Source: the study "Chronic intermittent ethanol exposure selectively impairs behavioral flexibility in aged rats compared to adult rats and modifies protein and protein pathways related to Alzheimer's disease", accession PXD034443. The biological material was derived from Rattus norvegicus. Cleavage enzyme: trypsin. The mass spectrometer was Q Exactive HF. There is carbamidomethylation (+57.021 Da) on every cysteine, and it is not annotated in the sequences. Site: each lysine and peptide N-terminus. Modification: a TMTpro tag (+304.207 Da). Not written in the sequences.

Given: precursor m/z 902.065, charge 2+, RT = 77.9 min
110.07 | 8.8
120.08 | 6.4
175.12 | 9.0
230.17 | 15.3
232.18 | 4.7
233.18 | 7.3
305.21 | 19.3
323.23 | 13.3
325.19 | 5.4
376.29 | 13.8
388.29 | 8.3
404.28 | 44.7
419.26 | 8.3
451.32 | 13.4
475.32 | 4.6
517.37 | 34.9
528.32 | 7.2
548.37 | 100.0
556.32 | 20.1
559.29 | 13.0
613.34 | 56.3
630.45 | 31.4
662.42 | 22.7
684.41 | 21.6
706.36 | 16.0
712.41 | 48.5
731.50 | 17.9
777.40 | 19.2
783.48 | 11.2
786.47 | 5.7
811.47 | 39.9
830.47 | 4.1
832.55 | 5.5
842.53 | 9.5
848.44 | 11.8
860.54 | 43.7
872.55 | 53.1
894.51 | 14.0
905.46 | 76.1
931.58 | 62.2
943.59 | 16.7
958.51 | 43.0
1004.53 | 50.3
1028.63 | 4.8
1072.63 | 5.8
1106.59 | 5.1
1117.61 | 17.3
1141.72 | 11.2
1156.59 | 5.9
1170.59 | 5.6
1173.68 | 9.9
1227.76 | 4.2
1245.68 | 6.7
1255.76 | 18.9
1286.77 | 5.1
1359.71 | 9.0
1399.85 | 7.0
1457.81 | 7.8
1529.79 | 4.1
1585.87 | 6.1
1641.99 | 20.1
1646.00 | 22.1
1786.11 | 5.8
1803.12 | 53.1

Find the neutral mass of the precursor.
Multiplying (m/z − 1.00728) by 2 gives a neutral mass of 1802.115 Da.

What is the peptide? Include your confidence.
VLLTEAPLNPK (prob. 0.99)

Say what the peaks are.
y2 (548.37), b6 (931.58), y5 (872.55), precursor (1803.12), b1 (404.28), b5 (860.54), b2 (517.37), b3 (630.45), y3 (662.42), tag ion (305.21), b9 (1255.76), b4 (731.50), y6 (943.59), a1 (376.29), y1 (451.32), b8 (1141.72), y8 (1173.68), b5-18 (842.53), y10 (1399.85), y7 (1072.63), a5 (832.55), int. PLN (325.19), y9 (1286.77), b7 (1028.63), a9 (1227.76)